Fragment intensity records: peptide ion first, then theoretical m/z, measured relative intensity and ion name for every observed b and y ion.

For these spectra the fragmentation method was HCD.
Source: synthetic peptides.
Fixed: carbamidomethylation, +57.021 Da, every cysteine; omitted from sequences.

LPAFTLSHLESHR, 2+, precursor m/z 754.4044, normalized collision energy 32
* 175.119 [23] <y1>
* 211.144 [17] <b2>
* 282.181 [17] <b3>
* 312.178 [5] <y2>
* 389.701 [2] <y6 2+>
* 399.210 [25] <y3>
* 429.250 [6] <b4>
* 433.217 [3] <y7 2+>
* 489.759 [3] <y8 2+>
* 528.253 [14] <y4>
* 530.297 [10] <b5>
* 540.283 [10] <y9 2+>
* 613.817 [25] <y10 2+>
* 641.337 [17] <y5>
* 643.381 [3] <b6>
* 649.336 [14] <y11 2+>
* 697.862 [100] <y12 2+>
* 730.413 [3] <b7>
* 778.395 [28] <y6>
* 865.427 [52] <y7>
* 867.472 [4] <b8>
* 978.512 [29] <y8>
* 980.556 [2] <b9>
* 1079.559 [38] <y9>
* 1109.599 [3] <b10>
* 1196.631 [1] <b11>
* 1226.628 [21] <y10>
* 1297.665 [26] <y11>
* 1333.690 [2] <b12>
* 1394.718 [5] <y12>

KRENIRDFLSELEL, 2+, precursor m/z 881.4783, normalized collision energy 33
* 132.102 [12] <y1>
* 261.145 [9] <y2>
* 285.203 [17] <b2>
* 374.229 [3] <y3>
* 414.246 [8] <b3>
* 456.754 [100] <b7 2+>
* 528.289 [11] <b4>
* 530.288 [12] <b8 2+>
* 586.830 [11] <b9 2+>
* 630.346 [9] <b10 2+>
* 641.373 [7] <b5>
* 694.868 [85] <b11 2+>
* 751.410 [18] <b12 2+>
* 797.474 [8] <b6>
* 815.931 [42] <b13 2+>
* 817.431 [9] <y13 2+>

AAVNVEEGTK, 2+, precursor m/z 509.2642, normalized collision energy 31
* 143.081 [31] <b2>
* 147.113 [8] <y1>
* 242.150 [14] <b3>
* 248.160 [3] <y2>
* 305.182 [12] <y3>
* 356.193 [8] <b4>
* 388.693 [3] <y7 2+>
* 434.225 [14] <y4>
* 438.227 [19] <y8 2+>
* 455.261 [3] <b5>
* 473.746 [3] <y9 2+>
* 563.267 [43] <y5>
* 662.336 [51] <y6>
* 776.378 [100] <y7>
* 875.447 [42] <y8>
* 946.484 [5] <y9>

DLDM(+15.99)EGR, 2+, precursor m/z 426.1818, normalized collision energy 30
* 175.119 [27] <y1>
* 229.118 [35] <b2>
* 232.140 [21] <y2>
* 312.126 [5] <y5 2+>
* 344.145 [6] <b3>
* 361.183 [21] <y3>
* 368.668 [7] <y6 2+>
* 508.218 [20] <y4>
* 623.245 [100] <y5>

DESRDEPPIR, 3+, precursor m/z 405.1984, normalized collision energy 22
* 175.119 [7] <y1>
* 241.658 [27] <y4 2+>
* 245.077 [15] <b2>
* 288.203 [2] <y2>
* 302.122 [3] <b5 2+>
* 366.643 [6] <b6 2+>
* 385.256 [40] <y3>
* 415.170 [2] <b7 2+>
* 441.743 [3] <y7 2+>
* 482.309 [28] <y4>
* 485.259 [100] <y8 2+>
* 488.210 [8] <b4>
* 549.781 [7] <y9 2+>
* 603.237 [4] <b5>
* 732.279 [24] <b6>

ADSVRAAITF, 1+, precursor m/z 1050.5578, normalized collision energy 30
* 274.103 [3] <b3>
* 529.273 [13] <b5>
* 600.310 [3] <b6>
* 671.347 [3] <b7>
* 784.431 [6] <b8>
* 864.494 [100] <y8>
* 885.479 [7] <b9>